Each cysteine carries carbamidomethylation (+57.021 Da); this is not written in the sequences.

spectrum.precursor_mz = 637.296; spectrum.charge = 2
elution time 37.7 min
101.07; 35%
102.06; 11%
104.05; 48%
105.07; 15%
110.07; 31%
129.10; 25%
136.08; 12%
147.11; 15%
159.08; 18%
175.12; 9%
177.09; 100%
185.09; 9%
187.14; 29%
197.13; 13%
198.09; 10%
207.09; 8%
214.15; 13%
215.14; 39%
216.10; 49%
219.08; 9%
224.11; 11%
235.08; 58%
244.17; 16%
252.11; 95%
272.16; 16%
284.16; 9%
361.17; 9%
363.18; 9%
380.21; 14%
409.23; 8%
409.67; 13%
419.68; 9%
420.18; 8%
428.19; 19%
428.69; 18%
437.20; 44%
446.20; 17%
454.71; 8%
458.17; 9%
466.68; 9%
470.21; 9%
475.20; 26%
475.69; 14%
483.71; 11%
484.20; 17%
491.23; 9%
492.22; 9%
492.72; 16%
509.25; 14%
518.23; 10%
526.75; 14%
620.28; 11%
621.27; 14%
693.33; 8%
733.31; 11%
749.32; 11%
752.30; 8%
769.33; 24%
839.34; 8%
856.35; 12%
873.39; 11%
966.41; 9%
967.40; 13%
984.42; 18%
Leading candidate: NHKEEMSQLTG [0.99]
Calculated mass: 1272.5769 Da
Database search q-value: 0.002
Neutral mass: 1272.577 Da
Termini: one end was not made by the enzyme
Ion assignments:
101.07 → immonium Q
102.06 → immonium E
104.05 → immonium M
110.07 → immonium H
159.08 → y2-18
177.09 → y2
187.14 → internal-LT-28
197.13 → internal-LT-18
198.09 → internal-SQ-18
215.14 → internal-LT
216.10 → internal-SQ
219.08 → internal-MS
224.11 → a2
235.08 → b2-17
252.11 → b2
272.16 → y3-18
363.18 → b3-17
380.21 → b3
419.68 → b7-18(2+)
420.18 → b7-17(2+)
428.69 → b7(2+)
483.71 → b8-18(2+)
484.20 → b8-17(2+)
491.23 → b4-18
492.22 → b4-17
492.72 → b8(2+)
509.25 → b4
518.23 → internal-KEEM
620.28 → b5-18
621.27 → b5-17
752.30 → b6-17
769.33 → b6
839.34 → b7-17
856.35 → b7
966.41 → b8-18
967.40 → b8-17
984.42 → b8

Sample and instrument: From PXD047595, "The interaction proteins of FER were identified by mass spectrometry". Organism(s): Arabidopsis thaliana. Recorded for this sample: genotype: FER-GFP transgenic; treatment: FER-GFP pull-down. Digestion protease: trypsin. Note that the data were acquired on Q Exactive Plus with HCD fragmentation.